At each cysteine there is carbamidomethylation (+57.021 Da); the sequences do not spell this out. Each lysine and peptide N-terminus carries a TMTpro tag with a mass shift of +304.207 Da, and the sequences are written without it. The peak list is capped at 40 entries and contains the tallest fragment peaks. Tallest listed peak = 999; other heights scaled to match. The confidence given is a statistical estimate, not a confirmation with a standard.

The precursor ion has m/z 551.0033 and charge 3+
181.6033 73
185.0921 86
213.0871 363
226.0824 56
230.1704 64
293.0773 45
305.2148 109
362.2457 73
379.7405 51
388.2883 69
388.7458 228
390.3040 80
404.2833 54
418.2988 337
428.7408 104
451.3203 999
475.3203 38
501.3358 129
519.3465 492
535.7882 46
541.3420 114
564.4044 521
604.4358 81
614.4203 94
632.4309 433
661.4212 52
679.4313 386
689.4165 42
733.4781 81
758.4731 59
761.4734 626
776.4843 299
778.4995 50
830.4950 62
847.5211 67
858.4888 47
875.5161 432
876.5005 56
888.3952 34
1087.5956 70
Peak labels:
* 451.3203 = y1
* 564.4044 = y2
* 679.4313 = y3
* 776.4843 = y4
* 388.7458 = y4^2
* 418.2988 = b1
* 519.3465 = b2
* 632.4309 = b3
* 761.4734 = b4
* 875.5161 = b5
* 1087.5956 = b7
* 661.4212 = y3-H2O
* 758.4731 = y4-H2O
* 379.7405 = y4-H2O^2
* 501.3358 = b2-H2O
* 614.4203 = b3-H2O
* 858.4888 = b5-NH3
* 390.3040 = a1
* 604.4358 = a3
* 733.4781 = a4
* 847.5211 = a5
* 185.0921 = int. PD-CO
* 213.0871 = int. PD
* 305.2148 = whole tag
Proposed peptide: ITLENPDIK - high, 99%
Chemical formula: C62[13C]14H129N13[15N]4O22; Theoretical neutral mass: 1649.9849 Da; Share of listed intensity explained: 86%; Protein: NADH-cytochrome b5 reductase 3 (Cyb5r3, Q9DCN2); Position in protein: 34-42; Taxon: Mus musculus; Observed mass: 1649.988 Da; Peptide ends: one end was not made by the enzyme

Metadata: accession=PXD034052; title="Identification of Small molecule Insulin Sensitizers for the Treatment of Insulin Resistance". The sample originates from Mus musculus. The sample: multiplex: pooled TMTpro-16plex channels of mixed experimental conditions. The proteins had been digested by trypsin. The measurements used Orbitrap Eclipse as the mass spectrometer and HCD for fragmentation.